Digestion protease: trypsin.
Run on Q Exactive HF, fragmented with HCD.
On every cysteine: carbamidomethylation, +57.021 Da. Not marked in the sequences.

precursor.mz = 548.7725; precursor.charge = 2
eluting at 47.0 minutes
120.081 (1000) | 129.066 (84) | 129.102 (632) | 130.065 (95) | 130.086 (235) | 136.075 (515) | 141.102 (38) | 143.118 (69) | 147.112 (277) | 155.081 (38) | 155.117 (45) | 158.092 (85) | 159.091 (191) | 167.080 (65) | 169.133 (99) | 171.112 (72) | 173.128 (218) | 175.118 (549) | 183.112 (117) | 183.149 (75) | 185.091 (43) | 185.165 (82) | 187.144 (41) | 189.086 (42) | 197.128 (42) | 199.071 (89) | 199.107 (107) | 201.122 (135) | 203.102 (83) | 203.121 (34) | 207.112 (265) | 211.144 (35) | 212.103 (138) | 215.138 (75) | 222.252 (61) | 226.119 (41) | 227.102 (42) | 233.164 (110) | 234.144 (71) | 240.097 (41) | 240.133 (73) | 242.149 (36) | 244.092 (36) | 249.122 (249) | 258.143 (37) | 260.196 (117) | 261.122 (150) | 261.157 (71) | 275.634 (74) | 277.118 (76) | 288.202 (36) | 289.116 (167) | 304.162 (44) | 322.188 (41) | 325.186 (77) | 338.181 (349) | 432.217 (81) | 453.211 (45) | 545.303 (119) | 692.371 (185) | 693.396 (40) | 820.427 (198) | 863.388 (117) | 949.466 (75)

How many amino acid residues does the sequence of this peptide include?
8 amino acid residues.

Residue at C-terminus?
Arginine, i.e. R.

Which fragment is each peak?
120.081 = imm(F), 158.092 = y1-NH3, 175.118 = y1, 249.122 = a2, 277.118 = b2, 304.162 = y2, 338.181 = y5-NH3^2+, 432.217 = y3, 545.303 = y4, 692.371 = y5, 820.427 = y6, 949.466 = y7

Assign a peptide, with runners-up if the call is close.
{"FEQFLQER": "firm"}

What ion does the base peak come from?
It is imm(F) at m/z 120.081: the immonium ion of phenylalanine.